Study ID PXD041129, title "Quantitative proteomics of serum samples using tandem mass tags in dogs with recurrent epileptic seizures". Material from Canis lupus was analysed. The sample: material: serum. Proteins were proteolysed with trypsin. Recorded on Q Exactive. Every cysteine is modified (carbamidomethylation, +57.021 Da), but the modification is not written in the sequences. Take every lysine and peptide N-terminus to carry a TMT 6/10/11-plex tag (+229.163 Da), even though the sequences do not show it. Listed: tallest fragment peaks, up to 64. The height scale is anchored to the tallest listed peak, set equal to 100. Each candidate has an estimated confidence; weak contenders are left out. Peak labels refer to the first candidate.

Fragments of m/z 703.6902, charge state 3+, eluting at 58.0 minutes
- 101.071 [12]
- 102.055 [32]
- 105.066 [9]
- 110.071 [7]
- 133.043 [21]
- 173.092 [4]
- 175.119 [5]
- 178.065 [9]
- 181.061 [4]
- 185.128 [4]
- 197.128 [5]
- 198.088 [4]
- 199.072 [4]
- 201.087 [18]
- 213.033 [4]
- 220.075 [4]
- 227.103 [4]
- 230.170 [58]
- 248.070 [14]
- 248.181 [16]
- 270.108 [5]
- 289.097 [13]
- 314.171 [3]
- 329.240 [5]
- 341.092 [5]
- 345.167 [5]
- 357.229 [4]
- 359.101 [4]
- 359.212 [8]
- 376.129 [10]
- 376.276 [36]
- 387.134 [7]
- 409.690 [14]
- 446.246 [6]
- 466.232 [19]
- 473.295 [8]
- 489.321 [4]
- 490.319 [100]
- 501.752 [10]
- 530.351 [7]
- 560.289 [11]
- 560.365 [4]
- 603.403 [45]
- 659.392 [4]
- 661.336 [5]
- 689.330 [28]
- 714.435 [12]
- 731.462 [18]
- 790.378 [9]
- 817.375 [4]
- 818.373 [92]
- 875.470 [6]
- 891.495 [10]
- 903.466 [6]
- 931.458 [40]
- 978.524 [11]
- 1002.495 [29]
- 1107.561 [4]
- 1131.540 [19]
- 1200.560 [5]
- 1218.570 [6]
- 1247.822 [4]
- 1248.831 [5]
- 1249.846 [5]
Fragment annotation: 376.276 -> y1, 490.319 -> y2, 603.403 -> y3, 731.462 -> y4, 891.495 -> y5, 978.524 -> y6, 1107.561 -> y7, 359.212 -> b1, 446.246 -> b2, 560.289 -> b3, 689.330 -> b4, 818.373 -> b5, 931.458 -> b6, 1002.495 -> b7, 1131.540 -> b8, 1218.570 -> b9, 473.295 -> y2-17, 714.435 -> y4-17, 1200.560 -> b9-18, 661.336 -> a4, 790.378 -> a5, 903.466 -> a6, 173.092 -> AE-28 internal, 185.128 -> LA internal, 201.087 -> AE internal, 220.075 -> SC-28 internal, 248.070 -> SC internal, 289.097 -> CQ internal, 314.171 -> ELA internal, 376.129 -> SCQ internal, 101.071 -> immonium Q, 102.055 -> immonium E, 133.043 -> immonium C(cam), 230.170 -> intact tag
Possible sequences:
- ESNEELAESCQINK - secure, 99%
Modifications: only the fixed ones
Theoretical neutral mass: 2108.0461 Da
Precursor mass error: +1.2 ppm
Bond coverage: 13 of 13
Neutral mass: 2108.049 Da